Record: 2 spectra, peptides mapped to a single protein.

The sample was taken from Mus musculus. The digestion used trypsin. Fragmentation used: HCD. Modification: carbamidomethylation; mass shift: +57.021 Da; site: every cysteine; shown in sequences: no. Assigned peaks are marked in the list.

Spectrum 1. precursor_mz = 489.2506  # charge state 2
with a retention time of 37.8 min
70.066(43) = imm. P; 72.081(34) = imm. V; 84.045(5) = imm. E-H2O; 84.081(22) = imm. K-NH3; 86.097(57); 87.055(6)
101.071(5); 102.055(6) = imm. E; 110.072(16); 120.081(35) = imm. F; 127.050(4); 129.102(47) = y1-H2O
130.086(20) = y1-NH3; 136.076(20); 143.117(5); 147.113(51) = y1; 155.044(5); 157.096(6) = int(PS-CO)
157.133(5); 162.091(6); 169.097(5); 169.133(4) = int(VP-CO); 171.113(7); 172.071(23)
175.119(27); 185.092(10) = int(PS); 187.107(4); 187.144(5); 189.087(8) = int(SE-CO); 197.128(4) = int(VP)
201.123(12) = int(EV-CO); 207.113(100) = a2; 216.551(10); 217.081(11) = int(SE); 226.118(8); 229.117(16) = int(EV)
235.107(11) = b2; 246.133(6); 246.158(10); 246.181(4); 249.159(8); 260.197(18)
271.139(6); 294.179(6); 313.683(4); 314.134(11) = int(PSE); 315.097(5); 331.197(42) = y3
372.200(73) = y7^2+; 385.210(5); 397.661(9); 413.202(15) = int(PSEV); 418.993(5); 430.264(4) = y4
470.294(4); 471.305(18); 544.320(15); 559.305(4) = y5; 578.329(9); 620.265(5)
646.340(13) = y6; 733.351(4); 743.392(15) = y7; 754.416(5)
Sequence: SFPSEVPSK
Chance of being right: 99%
Close rivals: none found

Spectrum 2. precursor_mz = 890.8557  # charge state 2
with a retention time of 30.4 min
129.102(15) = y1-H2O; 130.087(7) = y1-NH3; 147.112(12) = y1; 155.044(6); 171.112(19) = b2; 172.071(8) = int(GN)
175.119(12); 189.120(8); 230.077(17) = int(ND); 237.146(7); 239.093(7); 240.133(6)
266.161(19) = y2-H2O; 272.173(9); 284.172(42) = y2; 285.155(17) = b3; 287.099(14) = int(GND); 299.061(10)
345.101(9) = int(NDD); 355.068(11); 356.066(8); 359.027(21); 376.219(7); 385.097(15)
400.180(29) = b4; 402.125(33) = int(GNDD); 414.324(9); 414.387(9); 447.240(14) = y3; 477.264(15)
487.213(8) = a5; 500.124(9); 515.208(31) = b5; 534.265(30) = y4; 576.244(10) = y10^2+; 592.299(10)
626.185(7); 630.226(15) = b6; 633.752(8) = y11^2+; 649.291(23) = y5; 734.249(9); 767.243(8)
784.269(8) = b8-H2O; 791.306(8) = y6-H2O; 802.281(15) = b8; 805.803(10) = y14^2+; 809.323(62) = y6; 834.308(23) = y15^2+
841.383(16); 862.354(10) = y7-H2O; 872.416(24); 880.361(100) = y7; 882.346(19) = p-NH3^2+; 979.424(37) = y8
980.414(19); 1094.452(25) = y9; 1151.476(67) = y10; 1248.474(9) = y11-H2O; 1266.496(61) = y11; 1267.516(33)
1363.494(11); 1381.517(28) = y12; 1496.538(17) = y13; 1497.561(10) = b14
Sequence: IGNDDN[Deamidated]GDVACDSYHK
Chance of being right: 99%
Close rivals: none found

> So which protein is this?
Lactase/phlorizin hydrolase (Lct, F8VPT3).